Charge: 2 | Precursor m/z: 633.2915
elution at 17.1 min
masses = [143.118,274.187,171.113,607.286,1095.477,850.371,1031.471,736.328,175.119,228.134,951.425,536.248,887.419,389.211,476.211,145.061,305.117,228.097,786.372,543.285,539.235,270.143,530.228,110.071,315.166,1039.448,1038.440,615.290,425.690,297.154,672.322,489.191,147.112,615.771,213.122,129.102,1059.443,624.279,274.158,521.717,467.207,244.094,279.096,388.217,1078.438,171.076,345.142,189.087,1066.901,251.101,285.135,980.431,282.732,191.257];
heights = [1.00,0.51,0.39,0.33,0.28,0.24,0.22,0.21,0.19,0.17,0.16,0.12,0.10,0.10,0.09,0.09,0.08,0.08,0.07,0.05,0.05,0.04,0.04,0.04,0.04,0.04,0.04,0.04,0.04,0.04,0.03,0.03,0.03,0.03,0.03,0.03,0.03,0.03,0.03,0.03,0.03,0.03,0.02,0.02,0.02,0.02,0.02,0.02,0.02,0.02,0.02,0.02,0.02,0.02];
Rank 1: GIGSTNEAM(ox)DVR (confidence 99%)
PTMs: oxidation on M9; Elemental formula: C49H84N16O21S; Bond coverage: 10 of 11
Ions assigned: 175.119 y1 +R, 274.187 y2 +V, 389.211 y3 +D, 536.248 y4 +M(ox), 607.286 y5 +A, 736.328 y6 +E, 850.371 y7 +N, 425.690 y7^2, 951.425 y8 +T, 476.211 y8^2, 1038.440 y9 +S, 1095.477 y10 +G, 171.113 b2 +GI, 228.134 b3 +G, 315.166 b4 +S, 543.285 y5-CH4SO, 786.372 y7-CH4SO, 887.419 y8-CH4SO, 467.207 y8-H2O^2, 1031.471 y10-CH4SO, 1078.438 y10-NH3, 539.235 y10-H2O^2, 297.154 b4-H2O, 143.118 a2, 624.279 precursor-H2O^2, 145.061 internal GS, 171.076 internal ST-H2O, 189.087 internal ST, 244.094 internal NE, 345.142 internal TNE, 1039.448 y9 isotope

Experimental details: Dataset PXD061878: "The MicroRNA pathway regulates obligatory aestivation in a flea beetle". Source organism: Psylliodes chrysocephalus. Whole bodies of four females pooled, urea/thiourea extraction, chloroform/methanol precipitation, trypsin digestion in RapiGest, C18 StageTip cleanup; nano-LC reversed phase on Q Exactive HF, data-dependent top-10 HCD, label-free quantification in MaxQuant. Enzyme: trypsin. These are HCD spectra.